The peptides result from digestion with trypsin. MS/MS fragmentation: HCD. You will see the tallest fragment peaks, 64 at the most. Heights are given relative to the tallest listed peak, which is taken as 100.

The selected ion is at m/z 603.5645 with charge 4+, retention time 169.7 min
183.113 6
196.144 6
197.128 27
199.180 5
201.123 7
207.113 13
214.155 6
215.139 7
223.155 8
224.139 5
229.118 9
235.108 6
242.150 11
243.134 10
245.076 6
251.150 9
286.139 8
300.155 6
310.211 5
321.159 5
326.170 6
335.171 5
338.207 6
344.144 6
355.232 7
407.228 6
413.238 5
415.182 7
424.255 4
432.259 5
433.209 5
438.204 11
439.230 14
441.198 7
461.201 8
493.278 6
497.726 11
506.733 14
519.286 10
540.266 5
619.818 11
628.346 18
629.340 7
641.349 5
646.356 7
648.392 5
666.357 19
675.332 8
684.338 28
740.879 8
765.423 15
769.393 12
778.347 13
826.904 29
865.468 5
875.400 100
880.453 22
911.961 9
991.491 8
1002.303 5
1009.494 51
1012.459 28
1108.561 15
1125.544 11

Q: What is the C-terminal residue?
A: R = arginine.

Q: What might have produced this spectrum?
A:
  QLISFGLDGLEIIHPSHDTYR | 99%

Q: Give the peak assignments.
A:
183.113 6 internal-IS-H2O
196.144 6 unassigned
197.128 27 unassigned
199.180 5 unassigned
201.123 7 internal-IS
207.113 13 internal-SF-CO
214.155 6 a2
215.139 7 internal-LE-CO
223.155 8 internal-IH-CO
224.139 5 b2-H2O
229.118 9 internal-LD
235.108 6 internal-SF
242.150 11 b2
243.134 10 internal-LE
245.076 6 unassigned
251.150 9 internal-IH
286.139 8 internal-GLD
300.155 6 internal-GLE
310.211 5 unassigned
321.159 5 y2-NH3
326.170 6 unassigned
335.171 5 unassigned
338.207 6 b3-NH3
344.144 6 unassigned
355.232 7 b3
407.228 6 unassigned
413.238 5 internal-GLEI
415.182 7 internal-DGLE
424.255 4 b4-H2O
432.259 5 unassigned
433.209 5 internal-FGLD
438.204 11 y7++
439.230 14 y3
441.198 7 unassigned
461.201 8 unassigned
493.278 6 internal-EIIH
497.726 11 y8-H2O++
506.733 14 y8++
519.286 10 unassigned
540.266 5 unassigned
619.818 11 y10++
628.346 18 b6-H2O
629.340 7 unassigned
641.349 5 unassigned
646.356 7 b6
648.392 5 unassigned
666.357 19 unassigned
675.332 8 y11-H2O++
684.338 28 y11++
740.879 8 y12++
765.423 15 unassigned
769.393 12 y13++
778.347 13 y6
826.904 29 y14++
865.468 5 unassigned
875.400 100 y7
880.453 22 unassigned
911.961 9 y16++
991.491 8 unassigned
1002.303 5 unassigned
1009.494 51 unassigned
1012.459 28 y8
1108.561 15 unassigned
1125.544 11 y9

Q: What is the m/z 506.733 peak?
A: m/z 506.733 is labelled y8++, which refers to the last 8 residues (HPSHDTYR), charge 2+.

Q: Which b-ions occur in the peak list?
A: b2, b3 and b6.

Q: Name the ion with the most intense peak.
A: That's y7 at m/z 875.400, in other words the last 7 residues (PSHDTYR), charge 1+.